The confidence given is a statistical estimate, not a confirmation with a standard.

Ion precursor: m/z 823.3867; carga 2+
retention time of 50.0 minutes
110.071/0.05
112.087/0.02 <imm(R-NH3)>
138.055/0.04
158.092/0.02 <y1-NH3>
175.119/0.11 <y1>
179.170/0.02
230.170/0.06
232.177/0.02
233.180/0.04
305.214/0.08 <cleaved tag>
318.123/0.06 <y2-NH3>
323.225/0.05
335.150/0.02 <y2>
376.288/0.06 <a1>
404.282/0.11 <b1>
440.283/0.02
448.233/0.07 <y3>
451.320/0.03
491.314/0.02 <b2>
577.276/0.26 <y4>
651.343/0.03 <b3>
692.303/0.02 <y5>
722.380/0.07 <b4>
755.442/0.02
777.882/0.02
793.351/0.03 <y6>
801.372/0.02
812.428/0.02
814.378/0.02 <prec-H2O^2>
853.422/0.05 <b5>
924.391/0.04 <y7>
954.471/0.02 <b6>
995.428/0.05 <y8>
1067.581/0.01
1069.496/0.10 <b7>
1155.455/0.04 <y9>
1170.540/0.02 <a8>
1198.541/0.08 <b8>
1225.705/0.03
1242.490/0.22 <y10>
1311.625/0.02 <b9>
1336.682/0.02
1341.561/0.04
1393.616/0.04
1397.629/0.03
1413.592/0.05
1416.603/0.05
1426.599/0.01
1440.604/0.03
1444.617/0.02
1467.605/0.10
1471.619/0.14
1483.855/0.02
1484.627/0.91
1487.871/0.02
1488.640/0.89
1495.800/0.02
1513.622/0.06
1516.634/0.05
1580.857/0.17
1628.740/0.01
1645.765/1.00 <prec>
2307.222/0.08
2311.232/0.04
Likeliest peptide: [TMTpro]-VSC[Carbamidomethyl]AMTDEIC[Carbamidomethyl]R
Posterior probability: 99%
Chemical formula: C59[13C]7H113N17[15N]2O23S3
Mass error: -0.4 ppm
Backbone bonds with an ion: 10 of 10
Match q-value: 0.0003
Protein's organism: Rattus norvegicus
Order taken from the database: none

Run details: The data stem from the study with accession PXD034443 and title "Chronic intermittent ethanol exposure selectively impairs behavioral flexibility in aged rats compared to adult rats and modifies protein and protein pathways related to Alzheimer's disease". This sample is of Rattus norvegicus origin. Experimental condition: material: hippocampus; time: aged (70 weeks old at start); tmt mix: ethanol gavage and water gavage rats; fraction: 18. Proteins were proteolysed with trypsin. Instrument for these spectra: Q Exactive HF.